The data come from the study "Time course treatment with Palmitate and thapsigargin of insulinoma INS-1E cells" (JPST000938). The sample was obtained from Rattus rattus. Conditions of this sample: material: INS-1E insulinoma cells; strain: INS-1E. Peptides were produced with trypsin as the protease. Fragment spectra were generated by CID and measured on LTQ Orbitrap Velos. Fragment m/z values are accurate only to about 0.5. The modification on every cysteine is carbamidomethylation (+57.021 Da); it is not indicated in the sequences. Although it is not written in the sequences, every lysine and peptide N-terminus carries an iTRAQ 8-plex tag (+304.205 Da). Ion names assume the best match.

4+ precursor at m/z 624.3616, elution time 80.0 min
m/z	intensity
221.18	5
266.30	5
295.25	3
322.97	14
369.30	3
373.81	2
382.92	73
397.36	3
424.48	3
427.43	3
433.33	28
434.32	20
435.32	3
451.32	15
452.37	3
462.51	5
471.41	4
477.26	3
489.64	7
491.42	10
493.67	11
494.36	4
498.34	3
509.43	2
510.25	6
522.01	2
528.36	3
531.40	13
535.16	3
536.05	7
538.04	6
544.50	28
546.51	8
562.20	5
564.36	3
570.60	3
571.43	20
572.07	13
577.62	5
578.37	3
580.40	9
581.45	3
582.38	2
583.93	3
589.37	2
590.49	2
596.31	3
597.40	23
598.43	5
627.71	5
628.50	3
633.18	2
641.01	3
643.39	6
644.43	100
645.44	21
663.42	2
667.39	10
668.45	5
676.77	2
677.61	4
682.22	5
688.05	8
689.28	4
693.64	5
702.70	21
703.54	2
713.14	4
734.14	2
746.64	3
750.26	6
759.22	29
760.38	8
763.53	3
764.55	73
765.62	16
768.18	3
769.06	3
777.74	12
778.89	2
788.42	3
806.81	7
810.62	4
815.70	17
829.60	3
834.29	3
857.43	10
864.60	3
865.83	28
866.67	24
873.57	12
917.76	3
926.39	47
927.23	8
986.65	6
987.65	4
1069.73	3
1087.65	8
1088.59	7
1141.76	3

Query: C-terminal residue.
Lysine, written K.

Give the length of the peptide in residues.
Number of residues: 17.

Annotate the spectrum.
322.97 [b3++]; 382.92 [y4++]; 433.33 [y1-H2O or y5++]; 451.32 [y1]; 452.37 [y1 isotope]; 531.40 [b2]; 571.43 [b8++]; 580.40 [y2]; 581.45 [y2 isotope]; 644.43 [b3]; 645.44 [b3 isotope]; 667.39 [y3]; 702.70 [b10++]; 759.22 [b11++]; 764.55 [y4]; 765.62 [y4 isotope]; 777.74 [y11++]; 815.70 [b12++]; 926.39 [y14++]; 1141.76 [b8]

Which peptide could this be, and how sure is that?
EPLPSLEAVYLITPSEK
Confidence in the match: very high

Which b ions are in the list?
b2, b3, b8, b10, b11 and b12.

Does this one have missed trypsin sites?
No missed cleavages.

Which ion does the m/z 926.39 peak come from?
mz=926.39; ion=y14++; description=the last 14 residues (PSLEAVYLITPSEK), charge 2+

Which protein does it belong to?
Syntaxin-binding protein 1 (Stxbp1, P61765, Rattus norvegicus), residues 66 to 82.